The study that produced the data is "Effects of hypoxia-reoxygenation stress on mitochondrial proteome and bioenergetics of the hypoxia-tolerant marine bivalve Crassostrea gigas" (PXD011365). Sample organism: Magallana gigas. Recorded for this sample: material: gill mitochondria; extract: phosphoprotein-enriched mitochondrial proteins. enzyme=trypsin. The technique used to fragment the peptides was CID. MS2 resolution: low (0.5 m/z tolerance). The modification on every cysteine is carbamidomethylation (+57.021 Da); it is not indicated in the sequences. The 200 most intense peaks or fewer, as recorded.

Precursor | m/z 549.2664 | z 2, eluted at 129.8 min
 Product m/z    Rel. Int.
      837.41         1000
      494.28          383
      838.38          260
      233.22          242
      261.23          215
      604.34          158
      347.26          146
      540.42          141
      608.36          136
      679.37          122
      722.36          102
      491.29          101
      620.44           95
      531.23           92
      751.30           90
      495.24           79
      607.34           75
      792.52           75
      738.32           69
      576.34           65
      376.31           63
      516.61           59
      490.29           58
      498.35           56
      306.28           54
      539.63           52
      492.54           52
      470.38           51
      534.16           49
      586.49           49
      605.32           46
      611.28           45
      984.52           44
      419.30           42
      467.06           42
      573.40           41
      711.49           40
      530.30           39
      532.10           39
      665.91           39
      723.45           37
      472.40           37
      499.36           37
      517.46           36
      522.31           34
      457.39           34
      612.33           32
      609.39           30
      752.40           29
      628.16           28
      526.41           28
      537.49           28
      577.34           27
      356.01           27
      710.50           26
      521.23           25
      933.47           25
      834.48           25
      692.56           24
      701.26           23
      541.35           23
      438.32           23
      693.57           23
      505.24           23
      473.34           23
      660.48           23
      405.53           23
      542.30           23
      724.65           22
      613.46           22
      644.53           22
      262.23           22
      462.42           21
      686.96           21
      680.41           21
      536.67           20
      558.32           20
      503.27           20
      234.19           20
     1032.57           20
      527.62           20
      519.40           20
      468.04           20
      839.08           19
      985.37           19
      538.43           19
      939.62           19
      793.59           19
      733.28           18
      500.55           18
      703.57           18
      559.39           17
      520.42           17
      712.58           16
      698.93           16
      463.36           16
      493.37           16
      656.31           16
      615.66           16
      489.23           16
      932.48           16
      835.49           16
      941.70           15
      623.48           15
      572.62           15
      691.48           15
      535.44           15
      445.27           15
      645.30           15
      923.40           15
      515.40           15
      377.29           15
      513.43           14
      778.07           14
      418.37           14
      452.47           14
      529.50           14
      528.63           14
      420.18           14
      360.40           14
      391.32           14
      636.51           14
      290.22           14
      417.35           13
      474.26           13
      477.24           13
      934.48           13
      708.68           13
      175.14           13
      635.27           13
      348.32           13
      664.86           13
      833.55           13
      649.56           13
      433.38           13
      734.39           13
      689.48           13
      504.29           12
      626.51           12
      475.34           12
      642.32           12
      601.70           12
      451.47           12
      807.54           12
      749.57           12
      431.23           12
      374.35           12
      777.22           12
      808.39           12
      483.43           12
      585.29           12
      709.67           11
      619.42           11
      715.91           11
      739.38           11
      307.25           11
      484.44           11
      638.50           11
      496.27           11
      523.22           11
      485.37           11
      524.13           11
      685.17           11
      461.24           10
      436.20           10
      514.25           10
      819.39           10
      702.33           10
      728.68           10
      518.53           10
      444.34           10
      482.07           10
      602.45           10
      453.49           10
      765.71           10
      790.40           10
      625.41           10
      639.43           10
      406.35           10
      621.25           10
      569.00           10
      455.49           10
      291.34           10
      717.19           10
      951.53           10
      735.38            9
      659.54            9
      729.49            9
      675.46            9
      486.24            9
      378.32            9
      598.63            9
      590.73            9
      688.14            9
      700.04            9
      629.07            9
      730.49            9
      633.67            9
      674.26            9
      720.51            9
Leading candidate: LFDDIFGDR
Posterior probability: 99%
Mods: none
Theoretical neutral mass: 1096.5189 Da
Mass error: -0.6 ppm
Intensity explained: 46%
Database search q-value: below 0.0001
Precursor neutral mass: 1096.518 Da
Residues the ladder does not order: G7-R9
Ions assigned:
347.26,y3+
494.28,y4+
607.34,y5+
722.36,y6+
837.41,y7+
984.52,y8+
261.23,b2+
376.31,b3+
491.29,b4+
604.34,b5+
751.30,b6+
233.22,a2+
576.34,a5+
540.42,parent-H2O++
377.29,b3+ isotope
495.24,y4+ isotope
605.32,b5+ isotope
752.40,b6+ isotope
838.38,y7+ isotope
985.37,y8+ isotope